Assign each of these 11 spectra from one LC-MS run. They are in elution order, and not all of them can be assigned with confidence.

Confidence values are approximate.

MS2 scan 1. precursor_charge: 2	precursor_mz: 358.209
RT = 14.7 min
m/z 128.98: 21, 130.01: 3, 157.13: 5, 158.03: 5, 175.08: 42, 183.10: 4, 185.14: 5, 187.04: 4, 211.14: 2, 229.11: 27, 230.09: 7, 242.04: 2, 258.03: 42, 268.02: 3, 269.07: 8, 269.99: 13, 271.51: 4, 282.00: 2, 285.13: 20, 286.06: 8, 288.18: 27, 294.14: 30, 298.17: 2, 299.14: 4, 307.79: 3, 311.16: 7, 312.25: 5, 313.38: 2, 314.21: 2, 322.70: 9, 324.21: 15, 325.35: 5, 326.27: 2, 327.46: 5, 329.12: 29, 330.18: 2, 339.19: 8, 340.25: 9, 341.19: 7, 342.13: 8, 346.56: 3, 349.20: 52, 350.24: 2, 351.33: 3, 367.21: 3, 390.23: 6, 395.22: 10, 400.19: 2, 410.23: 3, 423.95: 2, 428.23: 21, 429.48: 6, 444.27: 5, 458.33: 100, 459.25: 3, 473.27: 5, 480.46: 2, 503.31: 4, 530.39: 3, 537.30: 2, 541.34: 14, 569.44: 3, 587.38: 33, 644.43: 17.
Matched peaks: y1 (175.08), y2 (288.18), y4 (458.33), y5 (587.38), y5++ (294.14), y6 (644.43), y6++ (322.70), b2 (128.98), b3 (258.03), b5 (428.23), b6 (541.34), y1-H2O (157.13), y5-H2O (569.44), b4-H2O (339.19), b5-H2O (410.23), precursor-H2O++ (349.20), y4 isotope (459.25)
Hits:
1) AGEVAIR - 70%

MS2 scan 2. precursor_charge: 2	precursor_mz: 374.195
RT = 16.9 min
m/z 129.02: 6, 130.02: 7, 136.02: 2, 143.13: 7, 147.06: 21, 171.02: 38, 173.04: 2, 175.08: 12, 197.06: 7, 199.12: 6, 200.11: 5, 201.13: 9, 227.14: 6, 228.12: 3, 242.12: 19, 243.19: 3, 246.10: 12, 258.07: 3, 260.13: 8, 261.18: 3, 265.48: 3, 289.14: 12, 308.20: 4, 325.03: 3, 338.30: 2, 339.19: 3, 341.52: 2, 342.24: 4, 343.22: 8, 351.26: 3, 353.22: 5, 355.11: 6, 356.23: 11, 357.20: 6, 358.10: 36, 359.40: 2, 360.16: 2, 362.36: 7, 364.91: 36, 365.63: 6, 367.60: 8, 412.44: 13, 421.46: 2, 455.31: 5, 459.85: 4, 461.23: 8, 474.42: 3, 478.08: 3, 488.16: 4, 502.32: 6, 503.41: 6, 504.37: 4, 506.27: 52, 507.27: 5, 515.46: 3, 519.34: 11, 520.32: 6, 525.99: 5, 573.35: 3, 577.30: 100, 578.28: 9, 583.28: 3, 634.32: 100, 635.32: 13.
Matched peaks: y1 (175.08), y2 (246.10), y4 (506.27), y5 (577.30), y5++ (289.14), y6 (634.32), b2 (171.02), b3 (242.12), y3-NH3 (360.16), y4-H2O (488.16), b4-H2O (353.22), a2 (143.13), precursor-H2O++ (364.91), y4 isotope (507.27), y5 isotope (578.28), y6 isotope (635.32)
Hits:
1) LGAEMAR - 75%

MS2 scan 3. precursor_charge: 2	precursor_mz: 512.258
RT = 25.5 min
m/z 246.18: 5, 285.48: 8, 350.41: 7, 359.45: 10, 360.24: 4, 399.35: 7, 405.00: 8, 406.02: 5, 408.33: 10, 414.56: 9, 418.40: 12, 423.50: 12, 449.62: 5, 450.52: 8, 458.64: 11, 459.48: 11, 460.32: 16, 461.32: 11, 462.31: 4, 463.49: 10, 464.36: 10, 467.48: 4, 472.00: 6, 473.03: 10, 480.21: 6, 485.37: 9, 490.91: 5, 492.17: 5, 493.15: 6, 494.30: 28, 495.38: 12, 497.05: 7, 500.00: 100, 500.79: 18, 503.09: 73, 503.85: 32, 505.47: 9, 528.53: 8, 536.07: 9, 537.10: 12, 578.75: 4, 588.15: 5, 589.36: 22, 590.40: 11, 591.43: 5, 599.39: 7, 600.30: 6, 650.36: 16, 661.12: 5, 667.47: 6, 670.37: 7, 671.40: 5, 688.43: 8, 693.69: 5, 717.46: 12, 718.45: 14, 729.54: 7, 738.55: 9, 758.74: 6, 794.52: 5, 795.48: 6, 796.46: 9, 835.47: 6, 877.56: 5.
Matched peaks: none
Hits: not identified

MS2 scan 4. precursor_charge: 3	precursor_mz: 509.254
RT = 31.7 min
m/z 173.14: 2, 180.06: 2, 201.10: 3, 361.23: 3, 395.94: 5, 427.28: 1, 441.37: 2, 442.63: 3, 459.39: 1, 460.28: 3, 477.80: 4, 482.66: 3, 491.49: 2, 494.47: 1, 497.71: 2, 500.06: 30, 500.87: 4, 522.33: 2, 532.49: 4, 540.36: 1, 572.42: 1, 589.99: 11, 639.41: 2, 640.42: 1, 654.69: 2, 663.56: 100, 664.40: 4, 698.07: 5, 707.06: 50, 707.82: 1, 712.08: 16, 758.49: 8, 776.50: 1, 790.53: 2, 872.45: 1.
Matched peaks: y9++ (482.66), y10++ (532.49), y11++ (589.99), y12++ (663.56), y12+++ (442.63), y13++ (707.06), b2 (201.10), y7-H2O (758.49)
Hits:
1) LSFDVTSGKDNNTK - 95%
Residues the ladder does not order: T6-K14

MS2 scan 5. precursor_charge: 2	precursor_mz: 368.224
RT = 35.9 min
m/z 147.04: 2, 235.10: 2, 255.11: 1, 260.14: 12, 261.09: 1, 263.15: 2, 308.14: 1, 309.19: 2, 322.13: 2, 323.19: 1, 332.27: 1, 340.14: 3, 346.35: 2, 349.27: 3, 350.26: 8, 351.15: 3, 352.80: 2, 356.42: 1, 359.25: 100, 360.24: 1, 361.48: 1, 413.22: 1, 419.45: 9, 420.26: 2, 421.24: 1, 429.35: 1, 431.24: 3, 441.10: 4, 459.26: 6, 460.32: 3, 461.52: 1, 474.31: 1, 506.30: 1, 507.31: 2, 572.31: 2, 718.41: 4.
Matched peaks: none
Hits: unassigned

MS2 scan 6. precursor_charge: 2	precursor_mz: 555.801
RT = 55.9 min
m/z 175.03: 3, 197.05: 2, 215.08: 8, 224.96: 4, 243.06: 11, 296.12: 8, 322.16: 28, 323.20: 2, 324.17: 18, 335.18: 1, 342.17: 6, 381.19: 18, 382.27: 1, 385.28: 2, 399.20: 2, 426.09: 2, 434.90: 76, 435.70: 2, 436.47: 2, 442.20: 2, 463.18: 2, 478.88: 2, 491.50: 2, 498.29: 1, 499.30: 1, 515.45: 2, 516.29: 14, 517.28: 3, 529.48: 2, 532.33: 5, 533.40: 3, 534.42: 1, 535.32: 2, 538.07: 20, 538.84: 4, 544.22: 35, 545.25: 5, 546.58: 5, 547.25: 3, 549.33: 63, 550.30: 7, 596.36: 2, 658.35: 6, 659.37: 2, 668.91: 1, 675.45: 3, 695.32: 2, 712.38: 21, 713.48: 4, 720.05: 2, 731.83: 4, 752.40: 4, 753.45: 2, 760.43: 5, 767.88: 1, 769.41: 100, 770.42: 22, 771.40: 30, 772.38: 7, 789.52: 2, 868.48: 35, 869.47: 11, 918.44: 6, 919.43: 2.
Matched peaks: y1 (175.03), y2 (322.16), y8 (868.48), y8++ (434.90), b2 (243.06), b8 (789.52), b2-H2O (224.96), b3-H2O (296.12), b7-H2O (658.35), b8-H2O (771.40), b9-H2O (918.44), a2 (215.08), b7-H2O isotope (659.37), b8-H2O isotope (772.38), y8 isotope (869.47), b9-H2O isotope (919.43)
Hits:
1) EIAASGFLFR - 95%
Residues the ladder does not order: E1-I2, A3-L8

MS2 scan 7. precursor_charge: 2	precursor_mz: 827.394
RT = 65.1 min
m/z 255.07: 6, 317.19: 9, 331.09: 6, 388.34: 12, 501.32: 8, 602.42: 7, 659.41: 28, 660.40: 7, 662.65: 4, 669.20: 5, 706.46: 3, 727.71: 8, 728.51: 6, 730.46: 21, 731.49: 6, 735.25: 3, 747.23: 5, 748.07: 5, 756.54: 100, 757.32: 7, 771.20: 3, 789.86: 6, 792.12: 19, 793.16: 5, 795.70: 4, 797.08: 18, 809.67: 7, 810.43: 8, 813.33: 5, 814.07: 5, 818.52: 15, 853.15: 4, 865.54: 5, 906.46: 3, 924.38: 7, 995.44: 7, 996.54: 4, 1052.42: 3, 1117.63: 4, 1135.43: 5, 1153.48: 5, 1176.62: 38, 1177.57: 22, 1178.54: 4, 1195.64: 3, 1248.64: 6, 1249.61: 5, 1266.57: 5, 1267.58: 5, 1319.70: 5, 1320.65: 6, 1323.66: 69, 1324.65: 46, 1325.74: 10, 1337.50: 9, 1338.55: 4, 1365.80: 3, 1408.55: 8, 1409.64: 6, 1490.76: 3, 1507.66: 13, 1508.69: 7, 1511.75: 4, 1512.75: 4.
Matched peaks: none
Hits: unassigned

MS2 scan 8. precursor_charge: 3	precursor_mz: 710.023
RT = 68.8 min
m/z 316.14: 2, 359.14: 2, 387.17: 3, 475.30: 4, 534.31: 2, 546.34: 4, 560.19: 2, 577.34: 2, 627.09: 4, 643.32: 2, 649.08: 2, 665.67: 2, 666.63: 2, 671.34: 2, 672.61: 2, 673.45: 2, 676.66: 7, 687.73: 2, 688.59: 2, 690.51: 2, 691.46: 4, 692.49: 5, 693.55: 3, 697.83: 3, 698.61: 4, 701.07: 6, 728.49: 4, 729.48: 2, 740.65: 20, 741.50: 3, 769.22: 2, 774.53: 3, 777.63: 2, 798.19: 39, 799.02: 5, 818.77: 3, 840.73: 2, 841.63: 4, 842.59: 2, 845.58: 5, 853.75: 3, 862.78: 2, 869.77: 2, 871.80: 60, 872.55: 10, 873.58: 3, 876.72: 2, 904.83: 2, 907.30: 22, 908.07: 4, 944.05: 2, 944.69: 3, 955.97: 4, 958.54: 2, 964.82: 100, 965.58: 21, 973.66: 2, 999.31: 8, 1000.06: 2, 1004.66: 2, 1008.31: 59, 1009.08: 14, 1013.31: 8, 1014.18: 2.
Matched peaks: y11++ (627.09), y12++ (676.66), y14++ (740.65), y15++ (798.19), y16++ (871.80), y17++ (907.30), y18++ (964.82), y19++ (1008.31), b3 (316.14), b4 (387.17), b5 (534.31)
Hits:
1) ISDAFDGAVSDVSDRVFSIK - 90%
Residues the ladder does not order: G7-A8, S10-K20

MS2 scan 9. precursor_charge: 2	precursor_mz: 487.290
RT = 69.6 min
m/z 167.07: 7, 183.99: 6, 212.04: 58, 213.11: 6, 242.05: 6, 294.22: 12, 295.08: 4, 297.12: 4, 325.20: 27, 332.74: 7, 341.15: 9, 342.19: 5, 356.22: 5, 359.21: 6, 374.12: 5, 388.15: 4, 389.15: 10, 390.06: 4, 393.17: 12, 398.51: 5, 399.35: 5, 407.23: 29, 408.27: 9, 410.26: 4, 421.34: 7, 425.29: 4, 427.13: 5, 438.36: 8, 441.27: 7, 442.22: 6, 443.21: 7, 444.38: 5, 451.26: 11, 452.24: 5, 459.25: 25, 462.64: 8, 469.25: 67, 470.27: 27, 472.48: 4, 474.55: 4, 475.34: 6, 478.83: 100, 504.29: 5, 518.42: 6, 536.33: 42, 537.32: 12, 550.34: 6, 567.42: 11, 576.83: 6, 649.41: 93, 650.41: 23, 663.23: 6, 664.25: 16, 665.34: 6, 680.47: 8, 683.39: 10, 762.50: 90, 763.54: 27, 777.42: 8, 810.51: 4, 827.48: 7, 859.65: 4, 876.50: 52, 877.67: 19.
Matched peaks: y2 (294.22), y3 (407.23), y4 (504.29), b5 (567.42), b6 (680.47), b7 (827.48), y3-H2O (389.15), b5-NH3 (550.34), b7-NH3 (810.51), y3 isotope (408.27)
Hits:
1) LKEVPLM[Oxidation]K - 30%

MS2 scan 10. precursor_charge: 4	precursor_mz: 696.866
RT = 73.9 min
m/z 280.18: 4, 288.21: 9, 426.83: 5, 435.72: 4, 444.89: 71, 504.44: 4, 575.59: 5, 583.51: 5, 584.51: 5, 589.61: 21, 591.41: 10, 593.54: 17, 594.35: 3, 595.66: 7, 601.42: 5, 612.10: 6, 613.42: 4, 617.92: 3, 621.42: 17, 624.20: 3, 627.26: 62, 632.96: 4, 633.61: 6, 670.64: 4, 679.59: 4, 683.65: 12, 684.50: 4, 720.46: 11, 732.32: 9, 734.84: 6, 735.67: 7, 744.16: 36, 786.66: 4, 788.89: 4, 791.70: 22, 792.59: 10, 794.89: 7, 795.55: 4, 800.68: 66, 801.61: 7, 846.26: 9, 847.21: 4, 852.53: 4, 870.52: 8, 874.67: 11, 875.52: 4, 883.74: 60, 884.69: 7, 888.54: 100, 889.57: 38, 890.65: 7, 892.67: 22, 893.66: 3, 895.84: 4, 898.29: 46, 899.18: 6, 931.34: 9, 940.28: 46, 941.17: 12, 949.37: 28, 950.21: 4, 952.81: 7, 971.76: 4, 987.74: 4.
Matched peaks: none
Hits: unidentified

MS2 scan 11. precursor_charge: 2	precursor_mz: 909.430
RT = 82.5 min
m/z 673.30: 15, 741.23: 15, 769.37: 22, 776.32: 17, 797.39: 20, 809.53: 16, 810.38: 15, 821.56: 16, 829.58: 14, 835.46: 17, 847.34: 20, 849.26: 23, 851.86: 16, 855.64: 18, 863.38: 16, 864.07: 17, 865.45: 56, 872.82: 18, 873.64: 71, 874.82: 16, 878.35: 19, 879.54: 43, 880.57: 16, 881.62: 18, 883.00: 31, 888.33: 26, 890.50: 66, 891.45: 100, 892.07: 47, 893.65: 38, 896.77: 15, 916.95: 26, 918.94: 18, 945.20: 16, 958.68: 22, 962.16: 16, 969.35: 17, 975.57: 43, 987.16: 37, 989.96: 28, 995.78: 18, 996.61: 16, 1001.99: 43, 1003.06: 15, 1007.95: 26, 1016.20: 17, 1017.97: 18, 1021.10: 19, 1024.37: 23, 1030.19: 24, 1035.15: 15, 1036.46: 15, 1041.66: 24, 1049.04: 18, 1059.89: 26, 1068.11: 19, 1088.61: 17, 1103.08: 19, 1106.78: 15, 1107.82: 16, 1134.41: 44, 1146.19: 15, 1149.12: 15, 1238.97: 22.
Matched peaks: none
Hits: no confident match

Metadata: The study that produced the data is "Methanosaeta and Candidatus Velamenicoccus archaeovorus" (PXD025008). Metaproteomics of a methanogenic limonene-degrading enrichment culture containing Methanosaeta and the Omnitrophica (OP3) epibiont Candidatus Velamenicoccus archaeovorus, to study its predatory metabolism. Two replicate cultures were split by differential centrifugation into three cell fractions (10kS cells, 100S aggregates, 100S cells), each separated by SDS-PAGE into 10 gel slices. Experimental condition: run type: fraction series; organism: Methanosaeta and Candidatus Velamenicoccus archaeovorus (enrichment culture); material: cells; medium: methanogenic medium with limonene as carbon source; extract: 10 000 S pellet (10kS cells); fraction: gel slice 04. Cleavage enzyme: trypsin. Acquired on LTQ Orbitrap Velos with CID. Fragments were measured at unit resolution, so match them within 0.5 m/z.